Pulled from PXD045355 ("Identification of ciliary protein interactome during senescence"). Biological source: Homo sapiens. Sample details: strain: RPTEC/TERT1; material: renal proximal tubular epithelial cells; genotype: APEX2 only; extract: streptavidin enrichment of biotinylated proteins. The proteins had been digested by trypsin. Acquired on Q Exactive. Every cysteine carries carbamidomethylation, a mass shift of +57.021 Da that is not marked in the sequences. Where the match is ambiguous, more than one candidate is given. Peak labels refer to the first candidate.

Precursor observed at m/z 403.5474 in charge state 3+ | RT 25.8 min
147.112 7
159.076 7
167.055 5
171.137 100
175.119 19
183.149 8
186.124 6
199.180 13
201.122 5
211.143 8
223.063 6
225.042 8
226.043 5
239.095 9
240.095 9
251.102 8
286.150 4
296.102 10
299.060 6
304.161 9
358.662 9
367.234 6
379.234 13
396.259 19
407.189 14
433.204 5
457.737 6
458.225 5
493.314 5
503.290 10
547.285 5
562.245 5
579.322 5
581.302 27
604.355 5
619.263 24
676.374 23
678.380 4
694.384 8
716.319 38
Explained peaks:
| m/z | ion |
|---|---|
| 175.119 | y1 +R |
| 304.161 | y2 +E |
| 433.204 | y3 +E |
| 562.245 | y4 +E |
| 619.263 | y5 +G |
| 716.319 | y6 +P |
| 358.662 | y6(2+) |
| 407.189 | y7(2+) +P |
| 186.124 | b2 +GK |
| 396.259 | b4 +PL |
| 493.314 | b5 +P |
| 286.150 | y2-H2O |
| 379.234 | b4-NH3 |
ID: GKPLPPGEEER
P(correct): 0.99
Calculated mass: 1207.6197 Da | Explained intensity: 35% | Cleavages seen: 8 of 10 | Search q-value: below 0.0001 | Species: Homo sapiens